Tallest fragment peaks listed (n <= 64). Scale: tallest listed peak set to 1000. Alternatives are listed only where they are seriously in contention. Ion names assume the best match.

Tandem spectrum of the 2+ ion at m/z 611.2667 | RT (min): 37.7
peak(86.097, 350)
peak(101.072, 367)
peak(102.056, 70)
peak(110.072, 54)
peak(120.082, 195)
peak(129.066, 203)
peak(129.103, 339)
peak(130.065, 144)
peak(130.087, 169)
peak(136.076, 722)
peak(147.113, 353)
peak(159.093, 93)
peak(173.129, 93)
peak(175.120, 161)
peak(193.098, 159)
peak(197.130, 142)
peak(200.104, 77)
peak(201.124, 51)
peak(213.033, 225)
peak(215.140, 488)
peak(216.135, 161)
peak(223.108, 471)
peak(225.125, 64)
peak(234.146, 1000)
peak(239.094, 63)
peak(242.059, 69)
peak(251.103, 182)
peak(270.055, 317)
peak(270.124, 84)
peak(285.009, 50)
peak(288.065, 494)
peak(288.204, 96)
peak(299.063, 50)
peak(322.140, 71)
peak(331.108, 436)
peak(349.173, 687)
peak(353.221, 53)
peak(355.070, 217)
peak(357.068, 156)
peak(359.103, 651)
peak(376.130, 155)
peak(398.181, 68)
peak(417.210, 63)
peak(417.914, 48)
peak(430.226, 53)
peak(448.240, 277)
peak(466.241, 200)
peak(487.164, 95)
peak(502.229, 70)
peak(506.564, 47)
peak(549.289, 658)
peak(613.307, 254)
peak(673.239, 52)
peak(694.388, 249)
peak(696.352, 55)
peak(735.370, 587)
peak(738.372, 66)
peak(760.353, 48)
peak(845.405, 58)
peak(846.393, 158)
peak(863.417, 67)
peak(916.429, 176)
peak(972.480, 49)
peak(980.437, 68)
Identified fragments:
imm(Q): 101.072
int(GA): 129.066
y1-H2O+: 129.103
y1-NH3+: 130.087
y1+: 147.113
imm(W): 159.093
int(TV-CO): 173.129
int(AQ): 200.104
int(TV): 201.124
b2-H2O+: 213.033
y2-H2O+: 216.135
y2+: 234.146
b3-H2O+: 270.055
b3+: 288.065
a4+: 331.108
y3+: 349.173
b4+: 359.103
y4-H2O+: 430.226
y4+: 448.240
b5+: 487.164
int(WTVD): 502.229
y5+: 549.289
b6+: 673.239
y6+: 735.370
y7-NH3+: 846.393
y7+: 863.417
Possible sequences: {"C[Pyro-carbamidomethyl]SGAQWTVDSK": "fair, 75%", "another sequence or form": "speculative, 25%"}

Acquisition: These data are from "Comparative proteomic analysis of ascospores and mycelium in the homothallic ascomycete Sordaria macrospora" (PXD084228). Sample from Sordaria macrospora. Sample details: genotype: wild type; medium: SWG medium. Proteins were cut into peptides with trypsin. Peptides were fragmented with HCD and the spectra were recorded on Q Exactive HF.